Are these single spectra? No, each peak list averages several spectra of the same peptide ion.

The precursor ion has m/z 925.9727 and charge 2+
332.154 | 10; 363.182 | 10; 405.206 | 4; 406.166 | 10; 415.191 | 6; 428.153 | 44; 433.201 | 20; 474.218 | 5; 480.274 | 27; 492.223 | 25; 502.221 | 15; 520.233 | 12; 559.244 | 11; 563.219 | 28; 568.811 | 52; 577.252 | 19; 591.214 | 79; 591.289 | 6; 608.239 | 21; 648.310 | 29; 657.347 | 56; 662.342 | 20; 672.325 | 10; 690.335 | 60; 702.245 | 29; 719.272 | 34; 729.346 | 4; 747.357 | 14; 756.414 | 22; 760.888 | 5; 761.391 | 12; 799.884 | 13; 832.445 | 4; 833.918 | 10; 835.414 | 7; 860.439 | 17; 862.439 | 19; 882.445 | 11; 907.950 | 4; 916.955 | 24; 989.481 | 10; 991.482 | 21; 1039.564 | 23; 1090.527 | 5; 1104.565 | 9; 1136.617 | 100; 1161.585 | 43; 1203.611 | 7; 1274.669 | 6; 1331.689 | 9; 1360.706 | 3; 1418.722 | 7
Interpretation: SPFTSGIGLETLGVETDK
Probability: 99%
Modified residues: none; Calculated mass: 1849.9309 Da; Share of listed intensity explained: 52%; Bonds covered: 15 of 17; Residues whose order the peaks leave open: T16-K18
Identified fragments: 363.182: y3; 492.223: y4; 591.289: y5; 648.310: y6; 761.391: y7; 862.439: y8; 991.482: y9; 1104.565: y10; 1161.585: y11; 1274.669: y12; 1331.689: y13; 1418.722: y14; 833.918: y16++; 882.445: y17++; 332.154: b3; 433.201: b4; 520.233: b5; 577.252: b6; 690.335: b7; 747.357: b8; 860.439: b9; 989.481: b10; 1090.527: b11; 1203.611: b12; 474.218: y4-H2O; 657.347: y13-H2O++; 415.191: b4-H2O; 502.221: b5-H2O; 559.244: b6-H2O; 672.325: b7-H2O; 729.346: b8-H2O; 405.206: a4; 662.342: a7; 832.445: a9; 916.955: precursor-H2O++

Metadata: The sample was sourced from Zea mays. Spectra were acquired by CID fragmentation.